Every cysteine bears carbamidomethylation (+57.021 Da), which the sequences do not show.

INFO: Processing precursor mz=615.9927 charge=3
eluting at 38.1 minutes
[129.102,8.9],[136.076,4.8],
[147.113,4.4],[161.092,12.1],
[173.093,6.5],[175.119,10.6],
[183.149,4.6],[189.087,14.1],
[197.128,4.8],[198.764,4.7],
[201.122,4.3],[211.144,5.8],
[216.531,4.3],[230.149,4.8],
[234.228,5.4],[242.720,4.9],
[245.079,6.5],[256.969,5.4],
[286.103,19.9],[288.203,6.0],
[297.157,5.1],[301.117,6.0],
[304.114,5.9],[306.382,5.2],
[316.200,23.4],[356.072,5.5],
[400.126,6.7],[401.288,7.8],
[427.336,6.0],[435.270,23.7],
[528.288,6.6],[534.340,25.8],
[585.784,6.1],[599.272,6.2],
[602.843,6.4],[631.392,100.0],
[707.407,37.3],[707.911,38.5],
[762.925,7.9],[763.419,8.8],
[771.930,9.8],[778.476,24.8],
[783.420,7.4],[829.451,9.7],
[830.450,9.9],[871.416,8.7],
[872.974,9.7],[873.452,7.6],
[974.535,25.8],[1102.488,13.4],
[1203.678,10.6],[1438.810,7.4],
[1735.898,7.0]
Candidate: TSDEPLTKDDIPVFLR, probability 99%
Calculated monoisotopic mass: 1844.9520 Da
Mass error: +2.3 ppm
Intensity explained: 68%
Bonds covered: 11 of 15
Protein match: Ataxin-10 (ATXN10, Q9UBB4)
Measured neutral mass: 1844.956 Da
Residues whose order the peaks leave open: T1-S2, P5-L6, T7-K8
Peak identities: y(5) 631.39, y(12)(2+) iso1 707.91, y(12)(2+) 707.41, y(8) 974.54, y(4) 534.34, y(3) 435.27, y(5)(2+) 316.20, b(3)-18 286.10, b(2) 189.09, b(10) 1102.49, a(2) 161.09, y(1) 175.12, y(10) 1203.68, y(13)(2+) 771.93, y(14)(2+) 829.45, y(13)-17(2+) 763.42, y(13)-18(2+) 762.93, internal DE 245.08, y(2) 288.20, b(3) 304.11, internal PL 211.14, internal PV 197.13, internal TK 230.15, internal PL-28 183.15

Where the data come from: Source species: Homo sapiens. Experimental condition: run type: fraction series; strain: Hep3B; material: cells; health: hepatocellular carcinoma; method: Q Exactive, data-dependent LC-MS/MS; fraction: fraction 4. Fragmented by HCD.